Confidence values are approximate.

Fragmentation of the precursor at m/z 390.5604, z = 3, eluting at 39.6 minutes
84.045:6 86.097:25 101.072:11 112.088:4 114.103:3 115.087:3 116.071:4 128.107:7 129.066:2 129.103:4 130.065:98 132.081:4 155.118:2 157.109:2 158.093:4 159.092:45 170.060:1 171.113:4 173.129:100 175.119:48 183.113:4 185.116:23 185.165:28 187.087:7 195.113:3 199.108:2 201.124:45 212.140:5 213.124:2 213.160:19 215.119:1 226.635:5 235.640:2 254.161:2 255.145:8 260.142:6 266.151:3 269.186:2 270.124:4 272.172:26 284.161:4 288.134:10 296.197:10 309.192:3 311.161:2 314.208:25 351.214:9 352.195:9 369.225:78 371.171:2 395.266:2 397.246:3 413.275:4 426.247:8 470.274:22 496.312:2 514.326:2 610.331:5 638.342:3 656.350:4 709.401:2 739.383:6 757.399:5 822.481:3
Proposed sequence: TVLVTWTPPR
Conf.: 99%
Modified residues: none; Theoretical neutral mass: 1168.6604 Da; Backbone bonds with an ion: 8 of 9; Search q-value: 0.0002; Protein's organism: Mus musculus
Interpreted peaks: immonium L/I at 86.097, immonium R-NH3 at 112.088, y1-H2O at 157.109, y1-NH3 at 158.093, immonium W at 159.092, int(TP-CO) at 171.113, a2 at 173.129, y1 at 175.119, b2-H2O at 183.113, y3++ at 185.116, int(VL-CO) at 185.165, int(PP) at 195.113, int(TP) at 199.108, b2 at 201.124, int(VL) at 213.160, y4-H2O++ at 226.635, y4++ at 235.640, y2-H2O at 254.161, y2-NH3 at 255.145, int(TW-CO) at 260.142, int(TW-H2O) at 270.124, y2 at 272.172, int(TW) at 288.134, b3-H2O at 296.197, b3 at 314.208, y3-H2O at 351.214, y3-NH3 at 352.195, y3 at 369.225, b4-H2O at 395.266, b4 at 413.275, y4 at 470.274, b5-H2O at 496.312, b5 at 514.326, y5-H2O at 638.342, y5 at 656.350, y6-H2O at 739.383, y6 at 757.399

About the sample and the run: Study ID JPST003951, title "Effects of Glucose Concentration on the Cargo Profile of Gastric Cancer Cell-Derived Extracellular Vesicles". Origin (species): Mus musculus. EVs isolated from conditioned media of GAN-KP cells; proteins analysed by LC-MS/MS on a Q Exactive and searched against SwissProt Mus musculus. Experimental condition: strain: GAN-KP gastric cancer cells; material: extracellular vesicles from conditioned medium. The proteins had been digested by trypsin. The data come from Q Exactive.